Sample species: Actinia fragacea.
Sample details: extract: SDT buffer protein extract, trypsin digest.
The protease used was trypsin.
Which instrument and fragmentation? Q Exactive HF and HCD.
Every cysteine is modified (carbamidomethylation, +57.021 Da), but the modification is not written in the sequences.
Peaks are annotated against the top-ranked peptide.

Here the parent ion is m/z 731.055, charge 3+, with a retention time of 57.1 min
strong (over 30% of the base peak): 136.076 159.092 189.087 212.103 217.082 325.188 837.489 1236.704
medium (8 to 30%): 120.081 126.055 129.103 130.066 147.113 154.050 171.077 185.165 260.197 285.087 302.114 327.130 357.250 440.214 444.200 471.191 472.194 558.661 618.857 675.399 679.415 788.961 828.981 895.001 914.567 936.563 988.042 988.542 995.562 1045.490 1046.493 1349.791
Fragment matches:
m/z 147.113: y1+ +K
m/z 260.197: y2+ +I
m/z 357.250: y3+ +P
m/z 679.415: y6+ +PPQ
m/z 936.563: y8+ +TR
m/z 1236.704: y11+ +SNV
m/z 618.857: y11++
m/z 1349.791: y12+ +I
m/z 675.399: y12++
m/z 788.961: y14++ +NI
m/z 837.489: y15++ +P
m/z 895.001: y16++ +D
m/z 988.042: y17++ +W
m/z 217.082: b2+ +SE
m/z 129.103: y1-H2O+
m/z 828.981: y15-NH3++
m/z 189.087: a2+
m/z 212.103: int PN
m/z 302.114: int WD
m/z 325.188: int PNI
m/z 327.130: int DPN
m/z 440.214: int DPNI
m/z 159.092: immonium W
m/z 988.542: y17++ isotope
First choice: SEWDPNIISNVTRPPQPIK
Confidence: very strong, 99%
Other contenders: none
Theoretical neutral mass: 2190.1433 Da | Protein: Sorbin and SH3 domain-containing protein 1 homolog isoform X1 (LOC116305057, A0A6P8IXZ5) | Location: 156-174 | Observed mass: 2190.143 Da